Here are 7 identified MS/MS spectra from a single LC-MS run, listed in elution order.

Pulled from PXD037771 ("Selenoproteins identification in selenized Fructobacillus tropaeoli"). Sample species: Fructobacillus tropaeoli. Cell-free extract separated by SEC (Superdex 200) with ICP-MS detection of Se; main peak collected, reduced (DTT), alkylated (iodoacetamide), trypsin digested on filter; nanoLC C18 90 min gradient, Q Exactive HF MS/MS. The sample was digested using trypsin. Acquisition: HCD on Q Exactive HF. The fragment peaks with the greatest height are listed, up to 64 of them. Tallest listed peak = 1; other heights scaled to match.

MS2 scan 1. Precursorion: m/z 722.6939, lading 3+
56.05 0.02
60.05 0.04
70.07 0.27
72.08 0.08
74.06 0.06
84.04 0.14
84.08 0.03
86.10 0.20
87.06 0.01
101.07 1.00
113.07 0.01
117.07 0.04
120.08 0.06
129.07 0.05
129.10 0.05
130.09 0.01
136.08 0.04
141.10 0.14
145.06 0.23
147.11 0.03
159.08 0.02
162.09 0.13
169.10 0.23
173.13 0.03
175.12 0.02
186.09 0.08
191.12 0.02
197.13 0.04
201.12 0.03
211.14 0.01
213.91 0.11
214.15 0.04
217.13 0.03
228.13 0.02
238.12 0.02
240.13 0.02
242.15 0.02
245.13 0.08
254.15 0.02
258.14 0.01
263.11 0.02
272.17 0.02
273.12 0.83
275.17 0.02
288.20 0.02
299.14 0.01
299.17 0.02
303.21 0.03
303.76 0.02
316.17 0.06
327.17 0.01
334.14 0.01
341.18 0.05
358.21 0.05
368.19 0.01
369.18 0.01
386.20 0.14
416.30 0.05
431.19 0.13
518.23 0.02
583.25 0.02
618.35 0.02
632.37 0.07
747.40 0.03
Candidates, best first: {"SGQLPAFDSTNTTVDSEIRK": 0.90}
PTMs: none
Molecular formula: C91H148N26O35
Precursor error: -0.1 ppm
Intensity explained: 85%
Organism: Fructobacillus tropaeoli
Neutral mass: 2165.060 Da
Ions assigned:
56.05 0.02 [?]
60.05 0.04 [a1+]
70.07 0.27 [imm P]
72.08 0.08 [imm V]
74.06 0.06 [y1++]
84.04 0.14 [imm E-H2O]
84.08 0.03 [imm K-NH3]
86.10 0.20 [imm L/I]
87.06 0.01 [imm N]
101.07 1.00 [imm Q]
113.07 0.01 [?]
117.07 0.04 [a2+]
120.08 0.06 [imm F]
129.07 0.05 [?]
129.10 0.05 [y1-H2O+]
130.09 0.01 [y1-NH3+]
136.08 0.04 [?]
141.10 0.14 [int. PA-CO]
145.06 0.23 [b2+]
147.11 0.03 [y1+]
159.08 0.02 [?]
162.09 0.13 [?]
169.10 0.23 [int. PA]
173.13 0.03 [int. TV-CO]
175.12 0.02 [?]
186.09 0.08 [int. GQ]
191.12 0.02 [?]
197.13 0.04 [?]
201.12 0.03 [int. TV]
211.14 0.01 [int. LP]
213.91 0.11 [?]
214.15 0.04 [int. QL-CO]
217.13 0.03 [?]
228.13 0.02 [?]
238.12 0.02 [?]
240.13 0.02 [?]
242.15 0.02 [int. QL]
245.13 0.08 [a3+]
254.15 0.02 [?]
258.14 0.01 [?]
263.11 0.02 [?]
272.17 0.02 [?]
273.12 0.83 [b3+]
275.17 0.02 [?]
288.20 0.02 [?]
299.14 0.01 [?]
299.17 0.02 [int. GQL]
303.21 0.03 [y2+]
303.76 0.02 [?]
316.17 0.06 [int. PAF]
327.17 0.01 [?]
334.14 0.01 [int. AFD]
341.18 0.05 [?]
358.21 0.05 [a4+]
368.19 0.01 [b4-H2O+]
369.18 0.01 [b4-NH3+]
386.20 0.14 [b4+]
416.30 0.05 [y3+]
431.19 0.13 [int. PAFD]
518.23 0.02 [int. PAFDS]
583.25 0.02 [?]
618.35 0.02 [?]
632.37 0.07 [y5+]
747.40 0.03 [y6+]

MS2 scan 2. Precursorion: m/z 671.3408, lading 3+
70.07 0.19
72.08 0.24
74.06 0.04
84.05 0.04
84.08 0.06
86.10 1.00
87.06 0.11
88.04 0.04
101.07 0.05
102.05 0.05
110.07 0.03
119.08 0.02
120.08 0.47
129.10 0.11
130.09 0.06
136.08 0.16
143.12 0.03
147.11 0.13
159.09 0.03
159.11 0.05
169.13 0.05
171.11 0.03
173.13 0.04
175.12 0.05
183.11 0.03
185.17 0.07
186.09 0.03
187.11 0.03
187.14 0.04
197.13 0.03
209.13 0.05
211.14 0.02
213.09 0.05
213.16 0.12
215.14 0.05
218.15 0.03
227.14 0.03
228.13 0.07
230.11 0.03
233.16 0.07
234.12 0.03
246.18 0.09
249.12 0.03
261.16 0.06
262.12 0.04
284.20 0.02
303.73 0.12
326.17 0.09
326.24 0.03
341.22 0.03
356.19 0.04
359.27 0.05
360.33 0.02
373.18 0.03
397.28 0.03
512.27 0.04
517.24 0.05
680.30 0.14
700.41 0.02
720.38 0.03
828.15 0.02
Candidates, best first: {"RTDGSYINFDENAAVIVK": 0.90}
PTMs: none
Molecular formula: C88H138N24O30
Precursor error: -0.2 ppm
Intensity explained: 69%
Organism: Fructobacillus tropaeoli
Neutral mass: 2011.001 Da
Ions assigned:
70.07 0.19 [?]
72.08 0.24 [imm V]
74.06 0.04 [y1++]
84.05 0.04 [imm E-H2O]
84.08 0.06 [imm K-NH3]
86.10 1.00 [imm L/I]
87.06 0.11 [imm N]
88.04 0.04 [imm D]
101.07 0.05 [?]
102.05 0.05 [imm E]
110.07 0.03 [?]
119.08 0.02 [?]
120.08 0.47 [imm F]
129.10 0.11 [y1-H2O+]
130.09 0.06 [y1-NH3+]
136.08 0.16 [imm Y]
143.12 0.03 [int. AV-CO]
147.11 0.13 [y1+]
159.09 0.03 [?]
159.11 0.05 [?]
169.13 0.05 [?]
171.11 0.03 [int. AV]
173.13 0.04 [?]
175.12 0.05 [?]
183.11 0.03 [?]
185.17 0.07 [int. VI-CO]
186.09 0.03 [int. NA]
187.11 0.03 [?]
187.14 0.04 [?]
197.13 0.03 [?]
209.13 0.05 [?]
211.14 0.02 [?]
213.09 0.05 [?]
213.16 0.12 [int. VI]
215.14 0.05 [?]
218.15 0.03 [?]
227.14 0.03 [?]
228.13 0.07 [int. IN]
230.11 0.03 [?]
233.16 0.07 [?]
234.12 0.03 [int. NF-CO]
246.18 0.09 [y2+]
249.12 0.03 [?]
261.16 0.06 [?]
262.12 0.04 [int. NF]
284.20 0.02 [int. AVI]
303.73 0.12 [?]
326.17 0.09 [?]
326.24 0.03 [?]
341.22 0.03 [?]
356.19 0.04 [int. NAAV]
359.27 0.05 [y3+]
360.33 0.02 [?]
373.18 0.03 [b3+]
397.28 0.03 [?]
512.27 0.04 [?]
517.24 0.05 [b5+]
680.30 0.14 [b6+]
700.41 0.02 [?]
720.38 0.03 [?]
828.15 0.02 [?]

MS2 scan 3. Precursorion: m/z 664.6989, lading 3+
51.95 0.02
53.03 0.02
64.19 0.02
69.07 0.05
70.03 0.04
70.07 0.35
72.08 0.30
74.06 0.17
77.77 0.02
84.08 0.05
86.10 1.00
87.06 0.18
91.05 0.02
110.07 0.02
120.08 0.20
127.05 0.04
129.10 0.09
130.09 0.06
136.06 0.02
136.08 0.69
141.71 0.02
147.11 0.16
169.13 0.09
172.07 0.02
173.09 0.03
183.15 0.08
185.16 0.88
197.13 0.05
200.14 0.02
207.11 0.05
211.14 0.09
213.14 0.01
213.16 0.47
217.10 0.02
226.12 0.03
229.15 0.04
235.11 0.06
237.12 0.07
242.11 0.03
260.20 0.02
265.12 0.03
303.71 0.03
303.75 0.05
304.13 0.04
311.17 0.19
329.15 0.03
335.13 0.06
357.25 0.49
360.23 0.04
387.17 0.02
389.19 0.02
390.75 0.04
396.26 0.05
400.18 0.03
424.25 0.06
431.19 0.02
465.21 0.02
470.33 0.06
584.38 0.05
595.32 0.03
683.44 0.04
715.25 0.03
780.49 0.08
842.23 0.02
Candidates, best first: {"IVFSSTAATYGNPVNIPIK": 0.99}
PTMs: none
Molecular formula: C92H146N22O27
Precursor error: +1.0 ppm
Intensity explained: 88%
Organism: Fructobacillus tropaeoli
Neutral mass: 1991.075 Da
Ions assigned:
51.95 0.02 [?]
53.03 0.02 [?]
64.19 0.02 [?]
69.07 0.05 [?]
70.03 0.04 [?]
70.07 0.35 [imm P]
72.08 0.30 [imm V]
74.06 0.17 [y1++]
77.77 0.02 [?]
84.08 0.05 [imm K-NH3]
86.10 1.00 [imm L/I]
87.06 0.18 [imm N]
91.05 0.02 [?]
110.07 0.02 [?]
120.08 0.20 [imm F]
127.05 0.04 [?]
129.10 0.09 [y1-H2O+]
130.09 0.06 [y1-NH3+]
136.06 0.02 [?]
136.08 0.69 [imm Y]
141.71 0.02 [?]
147.11 0.16 [y1+]
169.13 0.09 [int. PV-CO]
172.07 0.02 [int. GN]
173.09 0.03 [int. TA]
183.15 0.08 [int. IP-CO]
185.16 0.88 [a2+]
197.13 0.05 [int. PV]
200.14 0.02 [?]
207.11 0.05 [int. FS-CO]
211.14 0.09 [int. IP]
213.14 0.01 [?]
213.16 0.47 [b2+]
217.10 0.02 [int. FS-H2O]
226.12 0.03 [?]
229.15 0.04 [?]
235.11 0.06 [int. FS]
237.12 0.07 [int. TY-CO]
242.11 0.03 [?]
260.20 0.02 [y2+]
265.12 0.03 [int. TY]
303.71 0.03 [?]
303.75 0.05 [?]
304.13 0.04 [?]
311.17 0.19 [int. NPV]
329.15 0.03 [?]
335.13 0.06 [int. YGN]
357.25 0.49 [y3+]
360.23 0.04 [b3+]
387.17 0.02 [?]
389.19 0.02 [?]
390.75 0.04 [y7++]
396.26 0.05 [?]
400.18 0.03 [?]
424.25 0.06 [int. PVNI]
431.19 0.02 [?]
465.21 0.02 [?]
470.33 0.06 [y4+]
584.38 0.05 [y5+]
595.32 0.03 [?]
683.44 0.04 [y6+]
715.25 0.03 [?]
780.49 0.08 [y7+]
842.23 0.02 [?]

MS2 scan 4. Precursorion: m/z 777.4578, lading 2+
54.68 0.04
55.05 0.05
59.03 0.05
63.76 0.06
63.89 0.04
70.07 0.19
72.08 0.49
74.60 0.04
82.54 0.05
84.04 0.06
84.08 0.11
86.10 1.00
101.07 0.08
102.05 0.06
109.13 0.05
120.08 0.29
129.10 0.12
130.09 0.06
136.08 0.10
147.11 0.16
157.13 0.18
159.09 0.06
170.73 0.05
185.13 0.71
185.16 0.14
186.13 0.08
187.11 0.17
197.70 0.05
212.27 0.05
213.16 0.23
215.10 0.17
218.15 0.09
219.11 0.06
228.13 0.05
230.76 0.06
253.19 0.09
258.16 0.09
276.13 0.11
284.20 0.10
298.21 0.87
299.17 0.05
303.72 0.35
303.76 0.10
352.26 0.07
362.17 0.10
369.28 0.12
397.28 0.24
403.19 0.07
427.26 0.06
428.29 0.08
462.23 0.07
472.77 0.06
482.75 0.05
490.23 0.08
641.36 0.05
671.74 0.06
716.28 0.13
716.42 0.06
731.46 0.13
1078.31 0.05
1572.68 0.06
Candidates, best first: {"ALLVVDPDFRPALK": 0.90}
PTMs: none
Molecular formula: C73H120N18O19
Precursor error: +2.1 ppm
Intensity explained: 64%
Organism: Fructobacillus tropaeoli
Neutral mass: 1552.901 Da
Ions assigned:
54.68 0.04 [?]
55.05 0.05 [?]
59.03 0.05 [?]
63.76 0.06 [?]
63.89 0.04 [?]
70.07 0.19 [imm P]
72.08 0.49 [imm V]
74.60 0.04 [?]
82.54 0.05 [?]
84.04 0.06 [?]
84.08 0.11 [imm K-NH3]
86.10 1.00 [imm L/I]
101.07 0.08 [?]
102.05 0.06 [?]
109.13 0.05 [?]
120.08 0.29 [imm F]
129.10 0.12 [y1-H2O+]
130.09 0.06 [y1-NH3+]
136.08 0.10 [?]
147.11 0.16 [y1+]
157.13 0.18 [a2+]
159.09 0.06 [?]
170.73 0.05 [?]
185.13 0.71 [b2+]
185.16 0.14 [int. LV-CO]
186.13 0.08 [?]
187.11 0.17 [int. VD-CO]
197.70 0.05 [?]
212.27 0.05 [?]
213.16 0.23 [int. LV]
215.10 0.17 [int. VD]
218.15 0.09 [?]
219.11 0.06 [?]
228.13 0.05 [?]
230.76 0.06 [?]
253.19 0.09 [?]
258.16 0.09 [?]
276.13 0.11 [?]
284.20 0.10 [?]
298.21 0.87 [b3+]
299.17 0.05 [?]
303.72 0.35 [?]
303.76 0.10 [?]
352.26 0.07 [?]
362.17 0.10 [?]
369.28 0.12 [a4+]
397.28 0.24 [b4+]
403.19 0.07 [?]
427.26 0.06 [int. LVVD]
428.29 0.08 [y4+]
462.23 0.07 [?]
472.77 0.06 [?]
482.75 0.05 [?]
490.23 0.08 [?]
641.36 0.05 [?]
671.74 0.06 [?]
716.28 0.13 [?]
716.42 0.06 [?]
731.46 0.13 [y6+]
1078.31 0.05 [?]
1572.68 0.06 [?]

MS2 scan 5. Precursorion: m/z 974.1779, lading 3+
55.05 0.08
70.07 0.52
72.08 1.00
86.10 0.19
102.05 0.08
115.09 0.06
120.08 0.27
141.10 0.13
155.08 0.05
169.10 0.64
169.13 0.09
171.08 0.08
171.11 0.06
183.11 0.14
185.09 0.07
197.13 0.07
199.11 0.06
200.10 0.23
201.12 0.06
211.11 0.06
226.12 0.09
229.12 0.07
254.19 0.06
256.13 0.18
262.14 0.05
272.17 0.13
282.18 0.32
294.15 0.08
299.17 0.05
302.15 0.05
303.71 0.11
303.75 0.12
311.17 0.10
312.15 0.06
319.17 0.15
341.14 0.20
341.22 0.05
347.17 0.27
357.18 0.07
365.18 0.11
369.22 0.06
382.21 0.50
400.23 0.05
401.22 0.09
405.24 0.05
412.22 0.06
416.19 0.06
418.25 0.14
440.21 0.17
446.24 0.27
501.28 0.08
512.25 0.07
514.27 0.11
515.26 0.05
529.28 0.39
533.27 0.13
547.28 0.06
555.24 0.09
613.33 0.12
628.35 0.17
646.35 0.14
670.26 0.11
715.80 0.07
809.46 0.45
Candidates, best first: {"GAAFVSLPQDVDDVEVTSPALPVVNQPR": 0.90}
PTMs: none
Molecular formula: C129H206N34O43
Precursor error: +4.8 ppm
Intensity explained: 73%
Organism: Fructobacillus tropaeoli
Neutral mass: 2919.512 Da
Ions assigned:
55.05 0.08 [?]
70.07 0.52 [imm P]
72.08 1.00 [imm V]
86.10 0.19 [imm L/I]
102.05 0.08 [imm E]
115.09 0.06 [?]
120.08 0.27 [imm F]
141.10 0.13 [int. PA-CO]
155.08 0.05 [?]
169.10 0.64 [int. PA]
169.13 0.09 [int. PV-CO]
171.08 0.08 [?]
171.11 0.06 [?]
183.11 0.14 [int. SL-H2O]
185.09 0.07 [int. SP]
197.13 0.07 [int. PV]
199.11 0.06 [?]
200.10 0.23 [b3+]
201.12 0.06 [int. SL]
211.11 0.06 [int. VE-H2O]
226.12 0.09 [int. PQ]
229.12 0.07 [int. VE]
254.19 0.06 [?]
256.13 0.18 [int. SPA]
262.14 0.05 [?]
272.17 0.13 [y2+]
282.18 0.32 [int. PAL]
294.15 0.08 [?]
299.17 0.05 [?]
302.15 0.05 [?]
303.71 0.11 [?]
303.75 0.12 [?]
311.17 0.10 [?]
312.15 0.06 [?]
319.17 0.15 [a4+]
341.14 0.20 [int. PQD]
341.22 0.05 [?]
347.17 0.27 [b4+]
357.18 0.07 [int. TSPA]
365.18 0.11 [?]
369.22 0.06 [int. SPAL]
382.21 0.50 [?]
400.23 0.05 [y3+]
401.22 0.09 [?]
405.24 0.05 [y7++]
412.22 0.06 [?]
416.19 0.06 [?]
418.25 0.14 [a5+]
440.21 0.17 [int. PQDV]
446.24 0.27 [b5+]
501.28 0.08 [?]
512.25 0.07 [?]
514.27 0.11 [y4+]
515.26 0.05 [b6-H2O+]
529.28 0.39 [?]
533.27 0.13 [b6+]
547.28 0.06 [?]
555.24 0.09 [int. PQDVD]
613.33 0.12 [y5+]
628.35 0.17 [b7-H2O+]
646.35 0.14 [b7+]
670.26 0.11 [int. PQDVDD]
715.80 0.07 [?]
809.46 0.45 [y7+]

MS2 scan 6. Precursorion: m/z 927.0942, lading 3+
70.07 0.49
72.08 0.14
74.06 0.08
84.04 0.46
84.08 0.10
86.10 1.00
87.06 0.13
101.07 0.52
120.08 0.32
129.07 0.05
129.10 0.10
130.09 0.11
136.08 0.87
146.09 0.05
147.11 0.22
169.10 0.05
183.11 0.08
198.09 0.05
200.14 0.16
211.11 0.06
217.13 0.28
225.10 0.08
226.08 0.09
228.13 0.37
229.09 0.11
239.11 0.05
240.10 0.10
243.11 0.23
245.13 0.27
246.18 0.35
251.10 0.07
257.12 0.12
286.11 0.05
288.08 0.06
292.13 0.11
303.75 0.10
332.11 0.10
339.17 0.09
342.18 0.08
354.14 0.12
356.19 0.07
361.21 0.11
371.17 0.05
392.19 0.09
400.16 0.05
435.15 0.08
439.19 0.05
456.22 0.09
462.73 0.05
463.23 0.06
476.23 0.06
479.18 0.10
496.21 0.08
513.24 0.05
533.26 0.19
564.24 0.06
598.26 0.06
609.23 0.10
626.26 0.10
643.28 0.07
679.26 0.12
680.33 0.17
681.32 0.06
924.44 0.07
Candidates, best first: {"LNNNGFFTDDYQQNLAPFFGDDVK": 0.90}
PTMs: none
Molecular formula: C126H175N31O41
Precursor error: +1.7 ppm
Intensity explained: 85%
Organism: Fructobacillus tropaeoli
Neutral mass: 2778.261 Da
Ions assigned:
70.07 0.49 [imm P]
72.08 0.14 [imm V]
74.06 0.08 [y1++]
84.04 0.46 [imm Q-NH3]
84.08 0.10 [imm K-NH3]
86.10 1.00 [imm L/I]
87.06 0.13 [imm N]
101.07 0.52 [imm Q]
120.08 0.32 [imm F]
129.07 0.05 [?]
129.10 0.10 [y1-H2O+]
130.09 0.11 [y1-NH3+]
136.08 0.87 [imm Y]
146.09 0.05 [?]
147.11 0.22 [y1+]
169.10 0.05 [int. AP]
183.11 0.08 [?]
198.09 0.05 [?]
200.14 0.16 [a2+]
211.11 0.06 [b2-NH3+]
217.13 0.28 [int. PF-CO]
225.10 0.08 [?]
226.08 0.09 [?]
228.13 0.37 [b2+]
229.09 0.11 [int. NN]
239.11 0.05 [?]
240.10 0.10 [?]
243.11 0.23 [int. QN]
245.13 0.27 [int. PF]
246.18 0.35 [y2+]
251.10 0.07 [?]
257.12 0.12 [int. QQ]
286.11 0.05 [int. NNG]
288.08 0.06 [int. GDD]
292.13 0.11 [int. YQ]
303.75 0.10 [?]
332.11 0.10 [int. TDD]
339.17 0.09 [?]
342.18 0.08 [b3+]
354.14 0.12 [?]
356.19 0.07 [int. QNL]
361.21 0.11 [y3+]
371.17 0.05 [int. QQN]
392.19 0.09 [int. PFF]
400.16 0.05 [int. NNNG]
435.15 0.08 [int. FGDD]
439.19 0.05 [b4-NH3+]
456.22 0.09 [b4+]
462.73 0.05 [y8++]
463.23 0.06 [?]
476.23 0.06 [y4+]
479.18 0.10 [int. FTDD]
496.21 0.08 [b5-NH3+]
513.24 0.05 [b5+]
533.26 0.19 [y5+]
564.24 0.06 [?]
598.26 0.06 [?]
609.23 0.10 [?]
626.26 0.10 [?]
643.28 0.07 [b6-NH3+]
679.26 0.12 [?]
680.33 0.17 [y6+]
681.32 0.06 [?]
924.44 0.07 [y8+]

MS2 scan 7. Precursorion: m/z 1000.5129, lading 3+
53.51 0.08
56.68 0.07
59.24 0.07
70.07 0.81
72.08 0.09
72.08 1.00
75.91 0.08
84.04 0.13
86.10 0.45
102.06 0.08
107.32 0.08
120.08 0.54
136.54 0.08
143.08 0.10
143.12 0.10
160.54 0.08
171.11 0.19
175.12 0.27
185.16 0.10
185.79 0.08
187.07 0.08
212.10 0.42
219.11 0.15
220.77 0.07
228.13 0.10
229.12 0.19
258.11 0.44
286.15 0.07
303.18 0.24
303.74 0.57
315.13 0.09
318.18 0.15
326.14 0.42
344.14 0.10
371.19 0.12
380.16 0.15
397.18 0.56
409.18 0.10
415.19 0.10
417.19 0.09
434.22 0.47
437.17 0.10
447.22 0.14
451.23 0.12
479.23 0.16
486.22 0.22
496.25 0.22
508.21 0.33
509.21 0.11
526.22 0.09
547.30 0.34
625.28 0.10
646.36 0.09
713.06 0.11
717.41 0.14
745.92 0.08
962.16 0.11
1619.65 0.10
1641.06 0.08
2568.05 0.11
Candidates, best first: {"AADLDLNEAVFAVEPNNAVITDAVLMQR": 0.90}
PTMs: none
Molecular formula: C130H211N35O44S
Precursor error: +3.3 ppm
Intensity explained: 71%
Organism: Fructobacillus tropaeoli
Neutral mass: 2998.517 Da
Ions assigned:
53.51 0.08 [?]
56.68 0.07 [?]
59.24 0.07 [?]
70.07 0.81 [imm P]
72.08 0.09 [?]
72.08 1.00 [imm V]
75.91 0.08 [?]
84.04 0.13 [imm E-H2O]
86.10 0.45 [imm L/I]
102.06 0.08 [imm E]
107.32 0.08 [?]
120.08 0.54 [imm F]
136.54 0.08 [?]
143.08 0.10 [b2+]
143.12 0.10 [int. AV-CO]
160.54 0.08 [?]
171.11 0.19 [int. AV]
175.12 0.27 [y1+]
185.16 0.10 [?]
185.79 0.08 [?]
187.07 0.08 [int. AD]
212.10 0.42 [int. PN]
219.11 0.15 [int. FA]
220.77 0.07 [?]
228.13 0.10 [int. LN]
229.12 0.19 [int. DL]
258.11 0.44 [b3+]
286.15 0.07 [y2-NH3+]
303.18 0.24 [y2+]
303.74 0.57 [?]
315.13 0.09 [int. NEA]
318.18 0.15 [int. AVF]
326.14 0.42 [int. PNN]
344.14 0.10 [int. DLD]
371.19 0.12 [b4+]
380.16 0.15 [?]
397.18 0.56 [int. PNNA]
409.18 0.10 [?]
415.19 0.10 [?]
417.19 0.09 [y3-NH3+]
434.22 0.47 [y3+]
437.17 0.10 [?]
447.22 0.14 [int. EAVF]
451.23 0.12 [?]
479.23 0.16 [?]
486.22 0.22 [b5+]
496.25 0.22 [int. PNNAV]
508.21 0.33 [?]
509.21 0.11 [?]
526.22 0.09 [?]
547.30 0.34 [y4+]
625.28 0.10 [?]
646.36 0.09 [y5+]
713.06 0.11 [?]
717.41 0.14 [y6+]
745.92 0.08 [?]
962.16 0.11 [?]
1619.65 0.10 [?]
1641.06 0.08 [?]
2568.05 0.11 [?]